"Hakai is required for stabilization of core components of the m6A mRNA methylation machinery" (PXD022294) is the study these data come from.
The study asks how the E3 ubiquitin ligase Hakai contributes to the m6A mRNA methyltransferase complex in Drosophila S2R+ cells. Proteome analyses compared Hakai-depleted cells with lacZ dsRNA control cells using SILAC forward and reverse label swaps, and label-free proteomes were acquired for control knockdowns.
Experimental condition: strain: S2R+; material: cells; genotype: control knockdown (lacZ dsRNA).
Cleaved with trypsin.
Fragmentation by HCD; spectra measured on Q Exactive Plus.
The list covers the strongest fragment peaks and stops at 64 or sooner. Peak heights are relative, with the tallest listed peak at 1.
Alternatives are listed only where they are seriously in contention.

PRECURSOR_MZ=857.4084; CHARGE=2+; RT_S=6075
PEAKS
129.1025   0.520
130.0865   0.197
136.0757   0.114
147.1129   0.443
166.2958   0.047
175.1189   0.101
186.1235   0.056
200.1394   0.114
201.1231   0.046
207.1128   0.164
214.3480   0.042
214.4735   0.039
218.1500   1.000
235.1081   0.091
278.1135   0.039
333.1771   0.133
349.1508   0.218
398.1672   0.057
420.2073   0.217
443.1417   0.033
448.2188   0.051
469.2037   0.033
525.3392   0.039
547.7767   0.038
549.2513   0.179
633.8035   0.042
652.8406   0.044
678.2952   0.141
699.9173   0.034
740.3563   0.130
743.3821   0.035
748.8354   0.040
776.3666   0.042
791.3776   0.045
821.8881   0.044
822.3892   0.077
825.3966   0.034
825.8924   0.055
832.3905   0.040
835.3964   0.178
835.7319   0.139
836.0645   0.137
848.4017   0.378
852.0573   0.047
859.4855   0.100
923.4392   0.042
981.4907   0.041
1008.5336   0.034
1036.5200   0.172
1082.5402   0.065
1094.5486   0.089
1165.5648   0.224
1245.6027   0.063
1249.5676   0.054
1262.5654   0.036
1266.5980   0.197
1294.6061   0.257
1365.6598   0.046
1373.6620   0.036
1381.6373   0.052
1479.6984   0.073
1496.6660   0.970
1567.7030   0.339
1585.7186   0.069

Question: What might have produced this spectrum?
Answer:
- AYNVGDRFIEESDAK - 99%

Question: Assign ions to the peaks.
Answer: 218.15 -> y2, 1496.67 -> b13, 129.10 -> y1-H2O, 147.11 -> y1, 848.40 -> precursor-H2O++, 1567.70 -> b14, 1294.61 -> b11, 1165.56 -> b10, 349.15 -> b3, 420.21 -> y4, 130.09 -> y1-NH3, 1266.60 -> y11, 549.25 -> y5, 1036.52 -> b9, 207.11 -> a2, 678.30 -> y6, 333.18 -> y3, 740.36 -> y13++, 136.08 -> immonium Y, 200.14 -> y2-H2O, 235.11 -> b2, 1094.55 -> y9, 822.39 -> y14++ M+1, 1479.70 -> y13, 1249.57 -> y11-NH3, 1381.64 -> b12, 448.22 -> b4, 201.12 -> y2-NH3, 1365.66 -> y12, 791.38 -> y7, 821.89 -> y14++, 776.37 -> b7, 923.44 -> b8, 633.80 -> y11++, 748.84 -> b13++, 278.11 -> internal YN, 547.78 -> y9++

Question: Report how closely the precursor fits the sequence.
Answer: Error in ppm: +1.0 (calculated m/z 857.4076).

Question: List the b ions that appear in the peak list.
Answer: b2, b3, b4, b7, b8, b9, b10, b11, b12, b13 and b14.

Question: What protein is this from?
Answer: ABC-type glutathione-S-conjugate transporter (MRP, Q7KTC0), residues 1184 to 1198.